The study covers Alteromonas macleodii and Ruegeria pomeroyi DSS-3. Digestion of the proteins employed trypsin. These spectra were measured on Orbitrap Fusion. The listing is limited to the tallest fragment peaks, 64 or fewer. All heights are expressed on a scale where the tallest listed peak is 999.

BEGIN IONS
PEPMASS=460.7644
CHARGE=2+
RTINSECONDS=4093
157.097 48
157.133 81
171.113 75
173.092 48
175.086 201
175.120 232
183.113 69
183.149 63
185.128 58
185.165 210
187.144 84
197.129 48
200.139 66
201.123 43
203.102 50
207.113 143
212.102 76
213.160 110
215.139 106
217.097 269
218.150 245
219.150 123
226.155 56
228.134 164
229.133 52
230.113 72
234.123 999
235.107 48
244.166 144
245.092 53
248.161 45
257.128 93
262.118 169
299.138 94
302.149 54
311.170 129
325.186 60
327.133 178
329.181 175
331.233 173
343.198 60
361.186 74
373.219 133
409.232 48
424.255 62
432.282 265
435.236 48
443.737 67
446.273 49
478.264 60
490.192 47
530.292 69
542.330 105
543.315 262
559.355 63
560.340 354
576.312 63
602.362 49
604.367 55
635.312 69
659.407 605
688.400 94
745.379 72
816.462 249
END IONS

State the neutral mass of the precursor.
A neutral mass of 919.514 Da follows from (m/z − 1.00728) × 2.

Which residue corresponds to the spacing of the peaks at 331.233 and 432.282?
Gap of 101.049 observed, consistent with residue mass 101.048 for threonine (T).

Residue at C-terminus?
Lysine, i.e. K.

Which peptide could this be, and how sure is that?
NFVQTLAK (confidence 99%)

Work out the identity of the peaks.
y2 +AK (218.150) | y3 +L (331.233) | y4 +T (432.282) | y5 +Q (560.340) | y6 +V (659.407) | b2 +NF (262.118) | b3 +V (361.186) | y2-H2O (200.139) | y2-NH3 (201.123) | y5-H2O (542.330) | y5-NH3 (543.315) | b2-NH3 (245.092) | a2 (234.123) | int LA-CO (157.133) | int LA (185.128) | int TL-CO (187.144) | int TL-H2O (197.129) | int QT-H2O (212.102) | int TL (215.139) | int VQ (228.134) | int QT (230.113) | int VQT-H2O (311.170) | int QTL-H2O (325.186) | int VQT (329.181) | int QTL (343.198)

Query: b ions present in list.
b2 and b3.